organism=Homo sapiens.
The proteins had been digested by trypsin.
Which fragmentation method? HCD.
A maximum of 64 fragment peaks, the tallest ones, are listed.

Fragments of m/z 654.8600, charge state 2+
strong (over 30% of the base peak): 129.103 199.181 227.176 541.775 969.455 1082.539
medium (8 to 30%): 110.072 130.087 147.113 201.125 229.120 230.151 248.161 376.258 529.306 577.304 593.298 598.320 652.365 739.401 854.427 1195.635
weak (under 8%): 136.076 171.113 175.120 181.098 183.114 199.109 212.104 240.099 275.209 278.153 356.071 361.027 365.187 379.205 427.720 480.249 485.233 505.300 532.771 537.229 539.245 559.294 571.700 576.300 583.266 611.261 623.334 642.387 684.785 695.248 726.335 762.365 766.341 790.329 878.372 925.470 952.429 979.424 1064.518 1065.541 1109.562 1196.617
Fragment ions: 147.113: y1 +K, 275.209: y2 +K, 376.258: y3 +T, 505.300: y4 +E, 652.365: y5 +F, 739.401: y6 +S, 854.427: y7 +D, 427.720: y7++, 969.455: y8 +D, 485.233: y8++, 1082.539: y9 +L, 541.775: y9++, 1195.635: y10 +L, 598.320: y10++, 227.176: b2 +LL, 129.103: y1-H2O, 130.087: y1-NH3, 952.429: y8-NH3, 1064.518: y9-H2O, 532.771: y9-H2O++, 199.181: a2, 201.125: int LD-CO, 229.120: int LD, 230.151: int TK
Top hit: LLLDDSFETKK
Probability: 0.99
Alternative assignments: nothing close
Molecular formula: C59H97N13O20; Precursor error: +6.2 ppm; Precursor neutral mass: 1307.705 Da